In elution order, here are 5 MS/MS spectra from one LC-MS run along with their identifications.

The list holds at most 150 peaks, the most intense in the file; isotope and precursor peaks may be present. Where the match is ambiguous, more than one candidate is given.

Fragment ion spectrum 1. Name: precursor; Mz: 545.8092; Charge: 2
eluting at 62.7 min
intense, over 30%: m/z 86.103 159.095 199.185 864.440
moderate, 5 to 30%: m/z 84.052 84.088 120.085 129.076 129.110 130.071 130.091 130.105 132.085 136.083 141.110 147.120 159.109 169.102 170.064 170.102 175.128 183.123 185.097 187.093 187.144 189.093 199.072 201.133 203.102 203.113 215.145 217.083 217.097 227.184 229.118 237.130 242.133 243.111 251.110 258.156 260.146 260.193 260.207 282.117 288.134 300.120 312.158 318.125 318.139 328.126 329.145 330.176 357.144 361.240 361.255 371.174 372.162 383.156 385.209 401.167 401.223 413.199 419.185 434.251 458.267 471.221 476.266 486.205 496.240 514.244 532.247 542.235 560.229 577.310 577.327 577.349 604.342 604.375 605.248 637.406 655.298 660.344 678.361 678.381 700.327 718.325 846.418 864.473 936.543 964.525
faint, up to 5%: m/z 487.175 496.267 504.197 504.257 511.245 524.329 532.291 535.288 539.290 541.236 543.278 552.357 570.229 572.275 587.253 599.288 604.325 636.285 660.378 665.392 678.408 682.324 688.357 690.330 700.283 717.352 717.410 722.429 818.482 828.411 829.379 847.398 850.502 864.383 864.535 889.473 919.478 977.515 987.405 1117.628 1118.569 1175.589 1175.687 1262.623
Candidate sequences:
1. LIWTTDTLK	firm
Matched intensity: 22% | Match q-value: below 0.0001 | Order taken from the database: L8-K9
Peaks accounted for: a2 199.19, y2 260.19, internal-TTD-H2O 300.12, internal-TTD 318.13, y3 361.24, y4-H2O 458.27, y4 476.27, internal-WTTD 504.20, y5 577.33, y6-H2O 660.34, y6 678.36, y7-H2O 846.42, y7-NH3 847.40, y7 864.44, y8 977.52

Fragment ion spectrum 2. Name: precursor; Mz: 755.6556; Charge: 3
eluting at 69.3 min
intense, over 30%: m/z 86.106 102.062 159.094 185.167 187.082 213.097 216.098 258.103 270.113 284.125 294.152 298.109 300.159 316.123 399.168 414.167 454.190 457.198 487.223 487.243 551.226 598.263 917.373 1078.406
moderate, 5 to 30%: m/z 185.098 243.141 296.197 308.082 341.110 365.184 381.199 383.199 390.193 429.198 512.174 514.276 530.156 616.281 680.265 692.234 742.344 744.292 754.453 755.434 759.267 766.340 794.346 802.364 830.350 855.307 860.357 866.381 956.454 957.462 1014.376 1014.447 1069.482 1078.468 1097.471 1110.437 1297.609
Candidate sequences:
1. EGEILVTDNTDPDWEPC[+57.0215]M[+15.9949]K	good
Matched intensity: 36% | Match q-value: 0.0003 | Order taken from the database: E1-E3, L5-D11, P12-D13, M18-K19
Peaks accounted for: Imm-W 159.09, y2 294.15, b3-H2O 298.11, internal-GEI 300.16, b3 316.12, internal-PDW 399.17, b4 429.20, y3 454.19, y4-CH4SO 487.24, y4 551.23, y5-CH4SO 616.28, y5 680.27, y6-CH4SO 802.36, y6 866.38, y8-CH4SO 1014.45, y8 1078.41

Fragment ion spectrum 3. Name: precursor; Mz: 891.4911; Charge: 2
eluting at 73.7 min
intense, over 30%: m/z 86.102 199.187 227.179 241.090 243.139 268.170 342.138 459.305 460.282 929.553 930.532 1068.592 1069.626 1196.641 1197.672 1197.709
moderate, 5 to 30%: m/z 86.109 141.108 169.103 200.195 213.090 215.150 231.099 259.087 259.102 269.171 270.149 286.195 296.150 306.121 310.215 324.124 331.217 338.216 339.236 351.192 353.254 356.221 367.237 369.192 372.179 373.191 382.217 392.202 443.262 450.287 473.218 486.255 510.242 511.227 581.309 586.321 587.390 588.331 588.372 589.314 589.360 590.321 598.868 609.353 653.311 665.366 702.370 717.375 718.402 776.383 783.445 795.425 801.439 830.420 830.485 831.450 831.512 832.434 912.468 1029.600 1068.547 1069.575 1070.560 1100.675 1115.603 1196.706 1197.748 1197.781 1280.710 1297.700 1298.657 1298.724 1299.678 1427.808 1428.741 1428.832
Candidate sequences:
1. LIEETPAVVLEEGVRK	firm
Matched intensity: 24% | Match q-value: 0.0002 | Order taken from the database: E4-T5, P6-V8, G13-K16
Peaks accounted for: a2 199.19, b2 227.18, internal-PAV 268.17, internal-PAV iso1 269.17, internal-TPA 270.15, y2-NH3 286.20, b3-H2O 338.22, b3 356.22, internal-PAVV 367.24, internal-IEE 372.18, y4 459.31, b5 586.32, y5 588.33, y11 2+ 598.87, b6-H2O 665.37, y6 717.38, y7 830.49, y8 929.55, y11 1196.71, y12-NH3 1280.71

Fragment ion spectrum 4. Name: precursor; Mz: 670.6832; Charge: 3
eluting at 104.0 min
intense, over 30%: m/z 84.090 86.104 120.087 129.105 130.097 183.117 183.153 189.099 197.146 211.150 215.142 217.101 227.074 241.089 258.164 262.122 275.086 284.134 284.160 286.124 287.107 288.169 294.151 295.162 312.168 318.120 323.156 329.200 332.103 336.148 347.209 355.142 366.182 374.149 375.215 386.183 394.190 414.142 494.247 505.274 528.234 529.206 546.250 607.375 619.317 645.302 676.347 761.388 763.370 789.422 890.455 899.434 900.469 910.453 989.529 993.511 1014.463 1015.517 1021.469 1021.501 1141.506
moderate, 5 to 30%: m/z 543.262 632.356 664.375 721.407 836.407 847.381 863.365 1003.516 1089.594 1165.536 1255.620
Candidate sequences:
1. KFAFIGGDGQVTLGNC[+57.0215]VVK	firm
Matched intensity: 29% | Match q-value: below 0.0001 | Order taken from the database: K1-A3, F4-I5, G9-Q10, C16-K19
Peaks accounted for: b2-H2O 258.16, b3-H2O 329.20, internal-GNC[+57.0215] 332.10, b3 347.21, internal-FAF 366.18, internal-NC[+57.0215]V 374.15, y4 505.27, b5 607.38, y5 619.32, y12 2+ 645.30, b6 664.38, y6 676.35, b7 721.41, y7 789.42, b8 836.41, y8 890.46, y9 989.53, a10 993.51, b10-H2O 1003.52, b10 1021.50

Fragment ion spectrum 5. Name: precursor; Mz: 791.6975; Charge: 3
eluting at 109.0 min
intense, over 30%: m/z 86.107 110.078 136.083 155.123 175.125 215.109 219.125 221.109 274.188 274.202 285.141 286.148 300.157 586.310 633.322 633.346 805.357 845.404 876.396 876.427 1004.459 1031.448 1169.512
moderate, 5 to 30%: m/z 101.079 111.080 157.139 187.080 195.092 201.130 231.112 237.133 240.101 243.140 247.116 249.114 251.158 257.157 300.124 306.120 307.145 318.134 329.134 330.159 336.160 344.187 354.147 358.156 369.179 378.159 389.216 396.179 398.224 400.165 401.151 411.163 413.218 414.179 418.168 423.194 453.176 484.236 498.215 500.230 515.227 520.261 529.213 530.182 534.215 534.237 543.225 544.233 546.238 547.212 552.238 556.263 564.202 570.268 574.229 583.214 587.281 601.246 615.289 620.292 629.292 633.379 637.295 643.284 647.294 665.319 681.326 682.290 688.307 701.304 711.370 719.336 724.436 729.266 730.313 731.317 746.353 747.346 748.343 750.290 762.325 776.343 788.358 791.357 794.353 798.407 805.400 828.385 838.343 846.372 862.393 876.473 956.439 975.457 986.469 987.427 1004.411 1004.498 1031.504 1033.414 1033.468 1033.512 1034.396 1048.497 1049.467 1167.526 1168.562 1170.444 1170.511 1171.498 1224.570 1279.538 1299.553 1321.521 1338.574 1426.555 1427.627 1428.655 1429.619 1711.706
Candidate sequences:
1. ISETYAIEQNGYQAGDLMDVR	firm
Matched intensity: 21% | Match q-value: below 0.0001 | Order taken from the database: I1-S2, T4-A6, I7-Q9
Peaks accounted for: y1 175.13, b2 201.13, y2-NH3 257.16, y2 274.19, internal-SET-H2O 300.12, internal-SET 318.13, b3 330.16, internal-TYA 336.16, y3 389.22, b4-H2O 413.22, y4 520.26, y5 633.35, b6-H2O 647.29, b6 665.32, y6-NH3 731.32, y6 748.34, y7-NH3 788.36, y7 805.40, y15-NH3 2+ 846.37, y8 876.43, y9-H2O 986.47, y9-NH3 987.43, y9 1004.50, y10 1167.53, y11 1224.57, y12 1338.57

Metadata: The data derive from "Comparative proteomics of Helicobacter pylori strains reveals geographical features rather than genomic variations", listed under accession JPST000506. Bacterial cell lysates digested with trypsin, with phosphopeptide analysis; LC-MS/MS on Q Exactive and TripleTOF 5600 instruments. Digestion protease: trypsin.